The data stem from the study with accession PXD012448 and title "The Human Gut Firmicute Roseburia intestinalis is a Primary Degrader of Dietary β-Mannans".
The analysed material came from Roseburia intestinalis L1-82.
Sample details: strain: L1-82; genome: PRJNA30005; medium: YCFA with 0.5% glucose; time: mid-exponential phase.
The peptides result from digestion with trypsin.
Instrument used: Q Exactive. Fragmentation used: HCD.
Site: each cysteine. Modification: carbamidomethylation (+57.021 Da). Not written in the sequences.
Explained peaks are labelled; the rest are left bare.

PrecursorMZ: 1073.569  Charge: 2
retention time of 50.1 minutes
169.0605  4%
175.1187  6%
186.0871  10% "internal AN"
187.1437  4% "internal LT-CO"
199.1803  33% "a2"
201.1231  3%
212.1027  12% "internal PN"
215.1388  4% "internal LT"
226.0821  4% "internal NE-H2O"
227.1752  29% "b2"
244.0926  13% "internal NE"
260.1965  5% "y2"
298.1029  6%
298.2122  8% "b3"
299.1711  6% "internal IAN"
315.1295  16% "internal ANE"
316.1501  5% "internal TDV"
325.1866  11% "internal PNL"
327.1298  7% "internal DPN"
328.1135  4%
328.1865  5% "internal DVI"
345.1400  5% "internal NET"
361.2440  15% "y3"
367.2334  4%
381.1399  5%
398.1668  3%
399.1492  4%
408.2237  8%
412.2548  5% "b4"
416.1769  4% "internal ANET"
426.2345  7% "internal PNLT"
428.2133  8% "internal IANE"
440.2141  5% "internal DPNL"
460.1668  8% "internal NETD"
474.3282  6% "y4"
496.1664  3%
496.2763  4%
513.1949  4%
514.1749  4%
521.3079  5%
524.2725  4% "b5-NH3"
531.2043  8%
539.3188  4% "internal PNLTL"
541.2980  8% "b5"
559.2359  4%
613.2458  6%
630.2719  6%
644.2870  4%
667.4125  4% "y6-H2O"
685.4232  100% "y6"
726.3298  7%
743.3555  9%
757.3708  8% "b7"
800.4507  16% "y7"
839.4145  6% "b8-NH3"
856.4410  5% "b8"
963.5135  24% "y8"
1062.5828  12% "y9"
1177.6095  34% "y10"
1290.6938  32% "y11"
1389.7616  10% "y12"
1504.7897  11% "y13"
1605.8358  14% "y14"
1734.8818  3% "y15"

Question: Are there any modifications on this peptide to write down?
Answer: No reportable modification.

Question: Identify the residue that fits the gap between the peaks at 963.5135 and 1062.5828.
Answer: The gap amounts to 99.0693; the matching residue is valine (V) at residue mass 99.0684.

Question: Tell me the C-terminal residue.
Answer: K = lysine.

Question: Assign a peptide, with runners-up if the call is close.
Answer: IIANETDVIDVYDPNLTLK
Certainty: very high
Other candidates: none

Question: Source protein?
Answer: Type III pantothenate kinase (coaX, C7G5P8), residues 227 to 245.

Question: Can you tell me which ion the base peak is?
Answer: m/z 685.4232 corresponds to y6, i.e. the last 6 residues (PNLTLK), charge 1+.

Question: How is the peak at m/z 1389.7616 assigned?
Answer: At m/z 1389.7616 the ion is y12, which denotes the last 12 residues (VIDVYDPNLTLK), charge 1+.